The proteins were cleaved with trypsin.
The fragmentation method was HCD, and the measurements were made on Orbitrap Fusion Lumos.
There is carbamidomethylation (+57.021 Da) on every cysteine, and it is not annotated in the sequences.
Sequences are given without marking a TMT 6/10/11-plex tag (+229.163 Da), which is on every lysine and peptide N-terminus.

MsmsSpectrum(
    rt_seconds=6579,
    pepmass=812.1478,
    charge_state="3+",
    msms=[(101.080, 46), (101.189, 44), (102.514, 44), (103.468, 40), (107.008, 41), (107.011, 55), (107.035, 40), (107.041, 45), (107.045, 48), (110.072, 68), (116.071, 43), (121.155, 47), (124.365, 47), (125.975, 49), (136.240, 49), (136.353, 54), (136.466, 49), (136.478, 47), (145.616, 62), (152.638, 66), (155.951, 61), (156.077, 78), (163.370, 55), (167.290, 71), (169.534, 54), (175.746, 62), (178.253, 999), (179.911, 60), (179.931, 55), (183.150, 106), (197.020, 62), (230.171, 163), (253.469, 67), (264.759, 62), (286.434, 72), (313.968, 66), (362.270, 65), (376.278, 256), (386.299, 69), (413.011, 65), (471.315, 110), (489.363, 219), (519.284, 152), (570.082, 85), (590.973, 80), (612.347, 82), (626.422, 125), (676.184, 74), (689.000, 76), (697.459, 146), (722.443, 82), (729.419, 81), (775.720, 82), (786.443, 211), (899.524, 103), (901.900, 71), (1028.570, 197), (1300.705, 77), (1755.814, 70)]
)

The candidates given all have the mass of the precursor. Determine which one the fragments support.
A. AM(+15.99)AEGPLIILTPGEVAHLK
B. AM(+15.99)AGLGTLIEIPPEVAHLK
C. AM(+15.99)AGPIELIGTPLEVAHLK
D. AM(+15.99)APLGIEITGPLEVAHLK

Candidate D. The matched b and y ions number 6 for A, 5 for B, 7 for C and 9 for D.

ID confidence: 99%
Peak identities:
mz,ion
110.072,imm(H)
230.171,whole tag
376.278,y1
489.363,y2
519.284,b3
626.422,y3
697.459,y4
722.443,b6-64
729.419,b5
786.443,b6
899.524,b7
1028.570,b8